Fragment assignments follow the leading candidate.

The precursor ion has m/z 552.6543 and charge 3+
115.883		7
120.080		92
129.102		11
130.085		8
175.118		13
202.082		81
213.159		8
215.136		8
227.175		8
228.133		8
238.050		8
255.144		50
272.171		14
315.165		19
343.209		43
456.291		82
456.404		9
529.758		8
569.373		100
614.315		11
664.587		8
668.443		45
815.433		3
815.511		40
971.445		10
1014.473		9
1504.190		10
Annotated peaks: {"y1": 175.118, "y2": 272.171, "y3": 343.209, "y4": 456.291, "y5": 569.373, "y6": 668.443, "y7": 815.511, "b2": 202.082, "b3": 315.165, "b6": 614.315, "y2-NH3": 255.144, "internal-VL": 213.159, "internal-LL": 227.175, "internal-NL": 228.133, "F immonium": 120.080}
Rank 1: SNLLDAVQFVLLAPR
Confidence: high, 99%
Mods: none; Calculated monoisotopic mass: 1654.9406 Da; Explained intensity: 86%; Bonds covered: 10 of 14; Protein match: RecF/RecN/SMC N-terminal domain-containing protein (PTTT1_LOCUS16352, A0A8J9S4G5); Measured neutral mass: 1654.941 Da

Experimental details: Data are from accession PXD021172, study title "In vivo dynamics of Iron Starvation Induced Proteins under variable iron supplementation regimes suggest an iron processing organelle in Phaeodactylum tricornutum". The sample was sourced from Phaeodactylum tricornutum. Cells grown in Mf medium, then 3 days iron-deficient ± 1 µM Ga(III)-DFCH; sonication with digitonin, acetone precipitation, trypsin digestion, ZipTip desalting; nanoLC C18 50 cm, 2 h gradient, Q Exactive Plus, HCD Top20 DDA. Sample details: material: cells. Digested with trypsin. Instrument = Q Exactive Plus.